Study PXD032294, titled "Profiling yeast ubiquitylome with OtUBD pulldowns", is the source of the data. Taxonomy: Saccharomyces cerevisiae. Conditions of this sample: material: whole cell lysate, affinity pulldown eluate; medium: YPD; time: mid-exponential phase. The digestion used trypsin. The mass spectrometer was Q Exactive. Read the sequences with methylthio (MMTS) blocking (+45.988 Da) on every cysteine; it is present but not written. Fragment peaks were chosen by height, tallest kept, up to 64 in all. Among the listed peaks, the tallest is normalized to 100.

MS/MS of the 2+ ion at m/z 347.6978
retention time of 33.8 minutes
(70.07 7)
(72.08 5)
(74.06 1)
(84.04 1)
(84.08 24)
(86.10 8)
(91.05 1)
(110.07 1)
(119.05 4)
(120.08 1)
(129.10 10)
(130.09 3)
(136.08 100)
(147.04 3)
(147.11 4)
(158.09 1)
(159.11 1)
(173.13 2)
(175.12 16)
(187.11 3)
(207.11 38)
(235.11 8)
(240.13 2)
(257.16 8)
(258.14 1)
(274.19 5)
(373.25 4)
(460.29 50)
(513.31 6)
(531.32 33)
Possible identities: {"YAKGGAK": "85%", "another sequence or form": "15%"}
Mods: none
Formula: C31H51N9O9
Calculated mass: 693.3810 Da
Share of listed intensity explained: 79%
Backbone bonds with an ion: 3 of 6
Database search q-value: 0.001
Protein match: Ribosomal RNA-processing protein 9 (RRP9, Q06506)
Residues: 213-219
Organism: Saccharomyces cerevisiae
Fragment matches: 147.11 y1; 460.29 y5; 531.32 y6; 235.11 b2; 129.10 y1-H2O; 130.09 y1-NH3; 257.16 y3-H2O; 258.14 y3-NH3; 207.11 a2; 84.08 K-NH3 immonium; 136.08 Y immonium